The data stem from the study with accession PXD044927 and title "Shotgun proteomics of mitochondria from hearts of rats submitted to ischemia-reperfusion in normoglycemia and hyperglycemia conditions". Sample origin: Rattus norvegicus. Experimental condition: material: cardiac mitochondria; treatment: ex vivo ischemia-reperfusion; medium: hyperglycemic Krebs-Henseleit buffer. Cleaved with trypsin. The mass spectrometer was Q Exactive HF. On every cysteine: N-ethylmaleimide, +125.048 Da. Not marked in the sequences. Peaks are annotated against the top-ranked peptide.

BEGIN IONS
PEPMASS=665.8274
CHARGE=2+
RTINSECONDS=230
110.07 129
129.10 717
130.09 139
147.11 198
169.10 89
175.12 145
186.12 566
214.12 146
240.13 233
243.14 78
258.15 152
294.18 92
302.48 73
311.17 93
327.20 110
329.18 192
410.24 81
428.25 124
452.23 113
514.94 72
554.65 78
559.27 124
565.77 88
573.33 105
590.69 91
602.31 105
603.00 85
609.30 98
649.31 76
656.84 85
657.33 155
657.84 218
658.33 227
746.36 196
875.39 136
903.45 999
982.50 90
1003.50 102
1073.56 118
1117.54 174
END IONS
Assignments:
129.10	y1-H2O
186.12	a2
147.11	y1
746.36	y6
1117.54	y9
214.12	b2
130.09	y1-NH3
875.39	y7
110.07	Imm-H
559.27	y9(2+)
1003.50	y8
609.30	y5
294.18	y2
Plausible peptides:
1. NVNKEHNSNFK, 0.99
Modified residues: none | Mass error: -1.7 ppm | Matched intensity: 41% | Cleavages seen: 7 of 10 | Taxon: Rattus norvegicus | Neutral mass: 1329.640 Da | Residues the ladder does not order: N1-V2, N7-N9